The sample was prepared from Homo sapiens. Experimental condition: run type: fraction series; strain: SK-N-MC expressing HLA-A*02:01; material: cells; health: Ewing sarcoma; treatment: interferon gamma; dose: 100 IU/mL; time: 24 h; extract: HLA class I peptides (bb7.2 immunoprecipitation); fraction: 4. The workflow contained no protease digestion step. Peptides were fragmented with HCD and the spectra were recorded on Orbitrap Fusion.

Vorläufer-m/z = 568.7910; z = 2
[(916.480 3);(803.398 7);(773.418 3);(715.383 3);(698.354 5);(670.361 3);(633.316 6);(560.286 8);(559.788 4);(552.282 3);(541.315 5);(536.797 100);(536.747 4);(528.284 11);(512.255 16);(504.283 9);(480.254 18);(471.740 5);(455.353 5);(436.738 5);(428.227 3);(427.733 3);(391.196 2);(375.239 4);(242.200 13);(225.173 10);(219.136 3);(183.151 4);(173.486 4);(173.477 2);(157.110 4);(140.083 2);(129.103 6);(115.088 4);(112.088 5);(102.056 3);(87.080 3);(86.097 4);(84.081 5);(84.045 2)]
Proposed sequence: RIM(ox)SEERSL, 99%
Modifications: oxidation on M3
Formula: C45H81N15O17S
Precursor mass error: +1.7 ppm
Matched intensity: 19%
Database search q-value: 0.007
Source protein: Protein diaphanous homolog 3 (DIAPH3, Q9NSV4)
Protein's organism: Homo sapiens
Fragment ions:
242.200  a2
504.283  y4
560.286  precursor-NH3²⁺
633.316  y5
112.088  imm R-NH3
86.097  imm L/I
559.788  precursor-H2O²⁺
375.239  y3
102.056  imm E
219.136  y2
84.045  imm E-H2O